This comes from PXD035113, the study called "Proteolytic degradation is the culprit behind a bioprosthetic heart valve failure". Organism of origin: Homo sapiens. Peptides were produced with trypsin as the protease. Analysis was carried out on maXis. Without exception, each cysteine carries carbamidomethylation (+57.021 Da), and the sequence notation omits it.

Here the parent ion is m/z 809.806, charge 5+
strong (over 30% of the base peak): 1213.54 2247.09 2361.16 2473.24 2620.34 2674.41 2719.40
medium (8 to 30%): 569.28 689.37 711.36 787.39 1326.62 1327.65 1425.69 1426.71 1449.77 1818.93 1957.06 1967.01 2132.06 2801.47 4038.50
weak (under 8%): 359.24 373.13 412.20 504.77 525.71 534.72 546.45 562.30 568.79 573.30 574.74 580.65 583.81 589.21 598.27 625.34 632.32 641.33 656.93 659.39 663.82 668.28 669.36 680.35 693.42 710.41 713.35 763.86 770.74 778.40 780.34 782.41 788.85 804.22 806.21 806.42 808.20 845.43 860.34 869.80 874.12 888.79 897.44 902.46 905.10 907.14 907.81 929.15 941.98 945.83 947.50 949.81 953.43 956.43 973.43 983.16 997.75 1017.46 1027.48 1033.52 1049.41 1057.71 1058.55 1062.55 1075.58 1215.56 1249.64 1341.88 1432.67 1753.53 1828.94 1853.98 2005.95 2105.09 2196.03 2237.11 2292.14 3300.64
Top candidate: YPPPAVESDAADIVFLIDSSEGVRPDGFAHIRDFVSR
Estimated confidence: probable
Molecular formula: C182H274N48O57 | Monoisotopic mass: 4044.0017 Da | Share of listed intensity explained: 47% | Backbone bonds with an ion: 12 of 36 | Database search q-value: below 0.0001 | Source protein: Collagen alpha-3(VI) chain (COL6A3, P12111) | Position in protein: 1425-1461 | Species: Homo sapiens | Measured neutral mass: 4043.994 Da | Residues the ladder does not order: Y1-V6, E7-D9, S19-E21, G22-R37
What each peak is: 373.13: DAAD internal, 625.34: b6, 711.36: y19+++, 787.39: y21+++, 806.21: precursor-H2O^5, 874.12: y23+++, 907.14: y24+++, 956.43: b9, 983.16: y26+++, 1027.48: b10, 1213.54: b12, 1326.62: b13, 1425.69: b14, 1828.94: y16, 2132.06: y19, 2247.09: y20, 2473.24: y22, 2620.34: y23, 2719.40: y24